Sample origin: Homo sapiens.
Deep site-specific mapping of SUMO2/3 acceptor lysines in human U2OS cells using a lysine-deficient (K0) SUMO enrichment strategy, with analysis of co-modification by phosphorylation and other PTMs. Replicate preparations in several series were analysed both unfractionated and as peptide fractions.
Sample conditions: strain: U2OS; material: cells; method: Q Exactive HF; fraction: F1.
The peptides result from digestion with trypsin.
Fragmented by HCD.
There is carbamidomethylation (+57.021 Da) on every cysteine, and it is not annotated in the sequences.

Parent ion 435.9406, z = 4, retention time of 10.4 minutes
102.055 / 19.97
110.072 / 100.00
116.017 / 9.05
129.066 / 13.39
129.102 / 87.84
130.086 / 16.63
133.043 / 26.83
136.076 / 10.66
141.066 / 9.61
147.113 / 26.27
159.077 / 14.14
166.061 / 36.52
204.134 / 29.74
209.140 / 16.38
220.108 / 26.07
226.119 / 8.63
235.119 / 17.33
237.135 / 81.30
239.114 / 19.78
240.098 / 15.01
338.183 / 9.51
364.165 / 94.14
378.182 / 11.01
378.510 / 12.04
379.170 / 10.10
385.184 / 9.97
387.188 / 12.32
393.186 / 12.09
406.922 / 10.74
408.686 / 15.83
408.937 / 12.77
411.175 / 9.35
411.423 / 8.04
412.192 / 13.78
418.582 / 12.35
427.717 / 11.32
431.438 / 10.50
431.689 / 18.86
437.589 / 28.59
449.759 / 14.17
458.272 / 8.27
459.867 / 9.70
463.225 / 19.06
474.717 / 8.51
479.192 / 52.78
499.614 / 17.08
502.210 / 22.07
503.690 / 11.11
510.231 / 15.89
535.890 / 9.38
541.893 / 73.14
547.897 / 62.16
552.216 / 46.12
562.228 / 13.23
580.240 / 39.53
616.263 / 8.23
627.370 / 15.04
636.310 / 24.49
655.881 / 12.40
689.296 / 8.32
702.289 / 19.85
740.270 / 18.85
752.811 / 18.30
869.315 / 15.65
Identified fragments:
y1 +K	147.113
y2 +G	204.134
y3 +C	364.165
y4 +D	479.192
y4++	240.098
y5 +T	580.240
y6 +C	740.270
y7 +E	869.315
y8++ +H	503.690
y9++ +P	552.216
y10++ +K	616.263
y10+++	411.175
y12++ +GD	702.289
y13++ +T	752.811
y13+++	502.210
y14+++ +H	547.897
b2 +VH	237.135
b3 +T	338.183
b5 +GD	510.231
b12++	689.296
b12+++	459.867
y1-H2O	129.102
y1-NH3	130.086
y5-H2O	562.228
b8-H2O++	427.717
a2	209.140
p-H2O++++	431.438
p-NH3++++	431.689
int. TG-H2O	141.066
int. TG	159.077
int. PH	235.119
int. HT	239.114
imm(E)	102.055
imm(H)	110.072
imm(C(cam))	133.043
Proposed peptide: VHTGDKPHECTDCGK, probability 99%
Mods: only the fixed ones
Theoretical neutral mass: 1739.7356 Da
Intensity explained: 68%
Cleavages seen: 13 of 14
Protein match: Zinc finger protein 662 (ZNF662, Q6ZS27)
Location: 353-367
Organism: Homo sapiens
Neutral mass: 1739.733 Da
Order taken from the database: G4-D5